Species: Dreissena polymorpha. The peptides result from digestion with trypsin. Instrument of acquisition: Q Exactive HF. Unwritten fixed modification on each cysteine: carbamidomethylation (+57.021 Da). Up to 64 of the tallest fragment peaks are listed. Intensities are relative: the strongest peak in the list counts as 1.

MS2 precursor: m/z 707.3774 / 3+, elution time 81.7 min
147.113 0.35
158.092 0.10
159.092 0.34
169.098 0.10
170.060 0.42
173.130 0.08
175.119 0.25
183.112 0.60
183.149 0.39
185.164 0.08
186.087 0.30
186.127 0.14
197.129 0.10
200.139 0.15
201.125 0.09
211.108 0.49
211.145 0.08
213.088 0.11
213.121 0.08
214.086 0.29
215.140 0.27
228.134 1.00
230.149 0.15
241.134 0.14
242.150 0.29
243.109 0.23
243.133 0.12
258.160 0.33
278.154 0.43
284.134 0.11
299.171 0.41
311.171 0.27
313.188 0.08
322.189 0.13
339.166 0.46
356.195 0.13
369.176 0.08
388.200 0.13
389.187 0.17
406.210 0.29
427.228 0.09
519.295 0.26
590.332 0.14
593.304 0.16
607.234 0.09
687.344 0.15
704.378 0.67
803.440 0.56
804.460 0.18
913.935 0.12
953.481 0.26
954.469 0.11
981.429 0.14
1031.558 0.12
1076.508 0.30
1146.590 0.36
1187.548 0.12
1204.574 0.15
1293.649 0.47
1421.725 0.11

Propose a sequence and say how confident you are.
LNAGIETKFDDIVNALQMK (prob. 90%)

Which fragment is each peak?
147.113 → y1
278.154 → y2
406.210 → y3
519.295 → y4
590.332 → y5
704.378 → y6
803.440 → y7
1031.558 → y9
1146.590 → y10
1293.649 → y11
1421.725 → y12
228.134 → b2
299.171 → b3
356.195 → b4
1204.574 → b11
388.200 → y3-H2O
389.187 → y3-NH3
687.344 → y6-NH3
211.108 → b2-NH3
339.166 → b4-NH3
1187.548 → b11-NH3
200.139 → a2
158.092 → int. NA-CO
186.087 → int. NA
215.140 → int. IE-CO
230.149 → int. TK
242.150 → int. LQ
243.109 → int. NAG
243.133 → int. IE
313.188 → int. ALQ
427.228 → int. NALQ

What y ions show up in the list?
y1, y2, y3, y4, y5, y6, y7, y9, y10, y11 and y12.

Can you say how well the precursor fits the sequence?
The theoretical value, m/z 707.3734, yields a relative error of +5.7 ppm.